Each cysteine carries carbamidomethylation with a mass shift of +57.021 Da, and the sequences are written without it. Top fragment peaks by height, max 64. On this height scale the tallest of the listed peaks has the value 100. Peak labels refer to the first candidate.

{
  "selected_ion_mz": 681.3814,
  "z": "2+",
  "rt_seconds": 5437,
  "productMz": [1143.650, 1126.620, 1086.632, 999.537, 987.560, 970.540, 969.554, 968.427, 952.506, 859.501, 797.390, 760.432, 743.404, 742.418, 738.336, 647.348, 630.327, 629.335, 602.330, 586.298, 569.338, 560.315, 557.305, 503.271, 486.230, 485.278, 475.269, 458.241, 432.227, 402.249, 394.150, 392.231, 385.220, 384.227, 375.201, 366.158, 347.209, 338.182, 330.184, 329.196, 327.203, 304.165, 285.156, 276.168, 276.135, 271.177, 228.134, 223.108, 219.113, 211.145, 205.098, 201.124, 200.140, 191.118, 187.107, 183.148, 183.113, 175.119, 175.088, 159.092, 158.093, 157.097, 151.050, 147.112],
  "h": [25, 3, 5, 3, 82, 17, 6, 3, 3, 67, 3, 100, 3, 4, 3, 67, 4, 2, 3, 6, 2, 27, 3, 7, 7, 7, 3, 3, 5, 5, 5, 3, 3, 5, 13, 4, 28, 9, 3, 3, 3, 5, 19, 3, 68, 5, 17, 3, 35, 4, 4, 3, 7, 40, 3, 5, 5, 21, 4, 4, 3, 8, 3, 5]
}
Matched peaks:
- y1 +R, 175.119
- y4 +GGL, 402.249
- y6 +GT, 560.315
- y7 +S, 647.348
- y8 +L, 760.432
- y9 +V, 859.501
- y10 +Q, 987.560
- y11 +V, 1086.632
- y12 +G, 1143.650
- b2 +AF, 219.113
- b3 +G, 276.135
- b4 +V, 375.201
- b6 +QV, 602.330
- y1-NH3, 158.093
- y2-NH3, 271.177
- y4-NH3, 385.220
- y5-H2O, 485.278
- y7-H2O, 629.335
- y7-NH3, 630.327
- y8-H2O, 742.418
- y8-NH3, 743.404
- y10-H2O, 969.554
- y10-NH3, 970.540
- y12-NH3, 1126.620
- b5-NH3, 486.230
- b11-H2O, 999.537
- a2, 191.118
- a4, 347.209
- int GV, 157.097
- int LS-H2O, 183.113
- int VQ-CO, 200.140
- int LS, 201.124
- int FG, 205.098
- int VQ, 228.134
- int GVQ, 285.156
- int FGV, 304.165
- int VQV, 327.203
- int GVQV, 384.227
- int FGVQ, 432.227
Ranking: {"AFGVQVLSGTGGLR": 0.99}
Modifications: none
Theoretical neutral mass: 1360.7463 Da
Share of listed intensity explained: 89%
Cleavages seen: 9 of 13
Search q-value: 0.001
Neutral mass: 1360.748 Da
Order taken from the database: A1-F2, G9-T10, G11-L13

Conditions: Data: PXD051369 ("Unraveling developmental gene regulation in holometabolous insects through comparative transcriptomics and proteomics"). Source species: Bombyx mori. Experimental condition: material: whole animal; time: egg, freshly laid (white); stage: egg. The peptides result from digestion with trypsin. Instrument: Orbitrap Exploris 480; fragmentation: HCD.